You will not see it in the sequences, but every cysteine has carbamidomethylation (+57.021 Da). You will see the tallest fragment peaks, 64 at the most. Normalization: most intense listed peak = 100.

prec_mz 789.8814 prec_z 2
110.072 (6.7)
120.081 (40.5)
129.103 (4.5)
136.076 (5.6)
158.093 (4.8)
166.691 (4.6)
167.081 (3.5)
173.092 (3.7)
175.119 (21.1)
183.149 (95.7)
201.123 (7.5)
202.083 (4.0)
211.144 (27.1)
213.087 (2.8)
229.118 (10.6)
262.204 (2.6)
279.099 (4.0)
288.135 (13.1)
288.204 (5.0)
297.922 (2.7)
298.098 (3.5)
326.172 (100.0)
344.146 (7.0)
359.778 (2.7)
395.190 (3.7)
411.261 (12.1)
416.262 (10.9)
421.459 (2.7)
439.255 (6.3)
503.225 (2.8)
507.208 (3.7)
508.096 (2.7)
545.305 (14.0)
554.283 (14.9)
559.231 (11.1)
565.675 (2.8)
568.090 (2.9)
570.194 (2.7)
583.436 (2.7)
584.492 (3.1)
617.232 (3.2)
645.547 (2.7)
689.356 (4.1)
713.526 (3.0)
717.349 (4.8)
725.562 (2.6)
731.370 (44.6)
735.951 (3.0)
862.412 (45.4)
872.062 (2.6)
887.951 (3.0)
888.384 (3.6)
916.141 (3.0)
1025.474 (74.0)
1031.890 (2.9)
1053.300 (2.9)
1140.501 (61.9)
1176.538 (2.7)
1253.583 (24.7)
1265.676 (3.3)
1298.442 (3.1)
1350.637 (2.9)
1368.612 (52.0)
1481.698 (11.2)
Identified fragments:
  175.119 y1
  288.204 y2
  416.262 y3
  545.305 y4
  731.370 y6
  862.412 y7
  1025.474 y8
  1140.501 y9
  1253.583 y10
  1368.612 y11
  1481.698 y12
  211.144 b2
  326.172 b3
  439.255 b4
  554.283 b5
  717.349 b6
  158.093 y1-NH3
  183.149 a2
  411.261 a4
  689.356 a6
  201.123 internal LD-CO
  229.118 internal LD
  279.099 internal DY
  344.146 internal DID
  507.208 internal DIDY
  136.076 imm(Y)
Top hit: PLDIDYMGEEQLR (confidence 99%)
Modified residues: none
Monoisotopic mass: 1577.7396 Da
Share of listed intensity explained: 79%
Protein's organism: Homo sapiens
Measured neutral mass: 1577.748 Da

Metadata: Species: Homo sapiens. Sample details: clinical group: histologically normal; time: adult; material: esophagus; extract: basic reversed-phase peptide fractionation; method: basic reversed-phase fractionation, LTQ Orbitrap Velos; fraction: 05. Digestion enzyme: trypsin. Fragment ions were generated by HCD.